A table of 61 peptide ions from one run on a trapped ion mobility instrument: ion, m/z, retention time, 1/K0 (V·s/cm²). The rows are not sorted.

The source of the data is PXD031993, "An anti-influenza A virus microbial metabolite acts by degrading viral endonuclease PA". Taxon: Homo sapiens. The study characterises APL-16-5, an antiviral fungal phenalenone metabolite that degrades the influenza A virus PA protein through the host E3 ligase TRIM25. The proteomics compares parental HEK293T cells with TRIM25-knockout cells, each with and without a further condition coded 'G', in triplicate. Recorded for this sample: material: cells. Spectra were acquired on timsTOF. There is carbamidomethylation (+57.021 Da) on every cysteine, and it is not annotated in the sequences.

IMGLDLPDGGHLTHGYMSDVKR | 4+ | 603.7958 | 52.1 min | 0.895
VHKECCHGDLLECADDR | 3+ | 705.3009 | 13.2 min | 0.888
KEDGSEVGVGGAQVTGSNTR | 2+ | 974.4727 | 15.0 min | 1.116
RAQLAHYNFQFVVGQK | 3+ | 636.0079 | 44.4 min | 0.921
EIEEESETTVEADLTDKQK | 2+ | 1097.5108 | 35.4 min | 1.262
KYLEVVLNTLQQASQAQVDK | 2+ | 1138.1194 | 71.5 min | 1.279
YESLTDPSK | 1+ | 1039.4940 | 16.6 min | 1.067
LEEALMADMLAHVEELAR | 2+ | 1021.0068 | 88.4 min | 1.278
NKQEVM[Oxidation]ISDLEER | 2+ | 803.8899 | 26.8 min | 1.080
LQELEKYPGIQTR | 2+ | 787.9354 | 32.0 min | 1.075
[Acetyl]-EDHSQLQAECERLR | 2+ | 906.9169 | 24.8 min | 1.104
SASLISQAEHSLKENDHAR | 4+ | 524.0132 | 33.7 min | 0.847
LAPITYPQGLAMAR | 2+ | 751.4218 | 59.6 min | 1.052
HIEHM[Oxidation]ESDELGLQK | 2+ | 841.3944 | 14.3 min | 1.090
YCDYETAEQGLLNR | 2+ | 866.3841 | 44.2 min | 1.092
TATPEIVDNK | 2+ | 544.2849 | 18.3 min | 0.865
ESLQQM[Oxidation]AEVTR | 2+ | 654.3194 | 18.8 min | 0.952
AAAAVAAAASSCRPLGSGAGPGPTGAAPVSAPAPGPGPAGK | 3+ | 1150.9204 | 42.9 min | 1.182
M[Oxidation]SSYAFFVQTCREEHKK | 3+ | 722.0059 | 27.8 min | 0.960
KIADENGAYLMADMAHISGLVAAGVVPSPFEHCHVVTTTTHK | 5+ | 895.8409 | 81.5 min | 1.090
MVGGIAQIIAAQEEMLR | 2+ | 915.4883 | 85.2 min | 1.133
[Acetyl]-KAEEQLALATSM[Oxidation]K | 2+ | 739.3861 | 50.7 min | 1.101
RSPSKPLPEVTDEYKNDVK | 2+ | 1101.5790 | 21.9 min | 1.202
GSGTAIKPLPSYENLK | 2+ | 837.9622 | 36.9 min | 1.113
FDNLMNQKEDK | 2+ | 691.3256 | 18.8 min | 1.007
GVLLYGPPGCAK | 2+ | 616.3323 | 42.8 min | 0.941
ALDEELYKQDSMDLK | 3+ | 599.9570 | 42.1 min | 0.832
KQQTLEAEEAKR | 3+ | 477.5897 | 7.4 min | 0.794
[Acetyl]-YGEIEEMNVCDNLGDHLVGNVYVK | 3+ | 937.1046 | 64.0 min | 1.089
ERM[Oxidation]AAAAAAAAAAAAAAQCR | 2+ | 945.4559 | 33.5 min | 1.137
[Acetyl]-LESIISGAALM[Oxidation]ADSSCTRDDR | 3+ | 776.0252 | 45.5 min | 0.935
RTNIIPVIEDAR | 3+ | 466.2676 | 42.8 min | 0.797
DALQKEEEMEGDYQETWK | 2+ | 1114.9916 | 44.7 min | 1.254
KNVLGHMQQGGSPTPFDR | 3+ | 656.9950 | 27.0 min | 0.860
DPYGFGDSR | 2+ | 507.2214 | 25.6 min | 0.842
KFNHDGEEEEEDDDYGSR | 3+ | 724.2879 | 8.9 min | 0.890
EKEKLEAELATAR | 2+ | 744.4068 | 19.2 min | 1.027
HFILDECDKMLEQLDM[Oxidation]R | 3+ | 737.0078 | 61.6 min | 0.991
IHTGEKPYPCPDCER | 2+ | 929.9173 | 11.5 min | 1.126
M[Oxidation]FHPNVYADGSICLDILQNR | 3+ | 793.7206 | 67.2 min | 0.938
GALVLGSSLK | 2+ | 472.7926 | 39.8 min | 0.829
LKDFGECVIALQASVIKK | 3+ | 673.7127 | 59.3 min | 0.969
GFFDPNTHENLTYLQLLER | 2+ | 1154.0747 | 79.2 min | 1.268
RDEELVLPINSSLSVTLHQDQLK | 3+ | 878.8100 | 66.9 min | 1.012
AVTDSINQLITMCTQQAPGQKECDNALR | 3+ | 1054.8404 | 65.2 min | 1.099
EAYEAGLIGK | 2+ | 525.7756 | 30.5 min | 0.847
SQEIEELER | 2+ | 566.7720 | 24.1 min | 0.894
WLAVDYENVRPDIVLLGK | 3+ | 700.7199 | 78.6 min | 0.945
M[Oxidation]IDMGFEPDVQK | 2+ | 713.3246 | 46.1 min | 1.004
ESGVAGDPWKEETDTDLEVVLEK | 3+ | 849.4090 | 65.7 min | 0.987
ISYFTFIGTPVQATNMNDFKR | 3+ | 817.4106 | 75.3 min | 0.929
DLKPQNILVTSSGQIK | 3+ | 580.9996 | 48.2 min | 0.897
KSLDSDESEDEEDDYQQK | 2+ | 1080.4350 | 11.3 min | 1.165
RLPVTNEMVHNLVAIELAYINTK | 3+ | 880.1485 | 83.1 min | 1.014
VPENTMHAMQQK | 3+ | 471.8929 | 11.3 min | 0.802
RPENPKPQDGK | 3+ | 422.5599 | 6.3 min | 0.774
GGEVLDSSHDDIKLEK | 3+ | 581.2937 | 25.6 min | 0.879
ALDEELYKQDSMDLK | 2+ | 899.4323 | 42.1 min | 1.160
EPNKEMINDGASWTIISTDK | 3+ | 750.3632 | 52.5 min | 0.907
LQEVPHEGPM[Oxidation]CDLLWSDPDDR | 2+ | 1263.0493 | 53.3 min | 1.294
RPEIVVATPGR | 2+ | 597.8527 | 23.3 min | 0.898